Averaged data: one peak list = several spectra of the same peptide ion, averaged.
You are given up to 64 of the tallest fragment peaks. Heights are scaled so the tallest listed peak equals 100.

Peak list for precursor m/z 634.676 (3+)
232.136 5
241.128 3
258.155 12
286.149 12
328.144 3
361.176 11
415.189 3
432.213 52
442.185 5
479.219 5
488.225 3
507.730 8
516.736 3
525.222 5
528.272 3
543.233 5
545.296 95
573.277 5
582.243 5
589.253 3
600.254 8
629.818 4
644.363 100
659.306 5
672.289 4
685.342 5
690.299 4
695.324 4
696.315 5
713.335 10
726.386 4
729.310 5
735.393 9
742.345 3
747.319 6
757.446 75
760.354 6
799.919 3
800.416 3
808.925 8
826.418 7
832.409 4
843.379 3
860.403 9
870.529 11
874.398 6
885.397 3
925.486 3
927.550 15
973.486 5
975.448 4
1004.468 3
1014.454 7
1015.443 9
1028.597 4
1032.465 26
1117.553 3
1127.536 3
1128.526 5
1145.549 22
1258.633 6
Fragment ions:
* 232.14 = y2 +GR
* 361.18 = y3 +E
* 432.21 = y4 +A
* 545.30 = y5 +L
* 644.36 = y6 +V
* 757.45 = y7 +I
* 870.53 = y8 +I
* 927.55 = y9 +G
* 1028.60 = y10 +T
* 735.39 = y14^2+
* 808.93 = y15^2+ +F
* 286.15 = b2 +WV
* 659.31 = b5 +FPE
* 760.35 = b6 +T
* 874.40 = b7 +N
* 975.45 = b8 +T
* 1032.47 = b9 +G
* 1145.55 = b10 +I
* 1258.63 = b11 +I
* 415.19 = y4-NH3
* 528.27 = y5-NH3
* 726.39 = y14-H2O^2+
* 799.92 = y15-H2O^2+
* 800.42 = y15-NH3^2+
* 742.35 = b6-H2O
* 1014.45 = b9-H2O
* 1015.44 = b9-NH3
* 1127.54 = b10-H2O
* 1128.53 = b10-NH3
* 258.16 = a2
* 1004.47 = a9
* 1117.55 = a10
* 328.14 = int PET
* 442.19 = int PETN
* 543.23 = int PETNT
* 600.25 = int PETNTG
Likeliest peptide: WVFPETNTGIIVLAEGR
Match probability: 99%
Modified residues: none
Formula: C88H136N22O25
Calculated monoisotopic mass: 1901.0047 Da
Matched intensity: 82%
Order taken from the database: W1-V2, P4-E5, G16-R17

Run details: Derived from Zea mays. Frag. method: CID.